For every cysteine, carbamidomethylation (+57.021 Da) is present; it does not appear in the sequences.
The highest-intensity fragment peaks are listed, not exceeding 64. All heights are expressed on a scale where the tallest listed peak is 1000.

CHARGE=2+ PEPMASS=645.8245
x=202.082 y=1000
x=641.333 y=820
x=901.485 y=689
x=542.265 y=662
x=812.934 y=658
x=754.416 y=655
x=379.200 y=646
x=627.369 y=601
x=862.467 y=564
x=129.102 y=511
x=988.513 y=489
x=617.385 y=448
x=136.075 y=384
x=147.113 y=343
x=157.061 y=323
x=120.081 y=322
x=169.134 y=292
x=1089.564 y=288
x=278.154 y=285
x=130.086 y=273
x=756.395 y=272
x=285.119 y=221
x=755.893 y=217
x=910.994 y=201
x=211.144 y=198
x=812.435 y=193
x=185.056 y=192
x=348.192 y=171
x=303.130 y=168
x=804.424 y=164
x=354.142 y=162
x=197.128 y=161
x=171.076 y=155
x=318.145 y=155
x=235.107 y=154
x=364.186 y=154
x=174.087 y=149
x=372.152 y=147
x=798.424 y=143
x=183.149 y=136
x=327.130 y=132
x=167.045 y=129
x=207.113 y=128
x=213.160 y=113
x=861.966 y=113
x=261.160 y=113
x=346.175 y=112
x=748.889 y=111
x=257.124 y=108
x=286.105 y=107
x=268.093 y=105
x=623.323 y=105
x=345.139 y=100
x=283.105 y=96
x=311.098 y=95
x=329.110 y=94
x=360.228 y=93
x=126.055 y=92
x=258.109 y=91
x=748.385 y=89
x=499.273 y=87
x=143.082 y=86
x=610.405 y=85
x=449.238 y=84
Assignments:
147.113,y1
278.154,y2
379.200,y3
542.265,y4
641.333,y5
754.416,y6
901.485,y7
988.513,y8
1089.564,y9
202.082,b2
303.130,b3
129.102,y1-H2O
130.086,y1-NH3
623.323,y5-H2O
185.056,b2-NH3
285.119,b3-H2O
286.105,b3-NH3
372.152,b4-H2O
174.087,a2
207.113,int SF-CO
213.160,int IV
235.107,int SF
261.160,int FI
346.175,int VYT-H2O
348.192,int SFI
360.228,int FIV
364.186,int VYT
449.238,int TSFI
120.081,imm(F)
136.075,imm(Y)
Candidate: SNTSFIVYTMK 99%
Modifications: none | Molecular formula: C58H91N13O18S | Monoisotopic mass: 1289.6326 Da | Mass error: +1.5 ppm | Share of listed intensity explained: 59% | Cleavages seen: 9 of 10 | Observed mass: 1289.634 Da | Residues the ladder does not order: S1-N2

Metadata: Digestion was done with trypsin. Which instrument and fragmentation? Orbitrap Exploris 480 and HCD.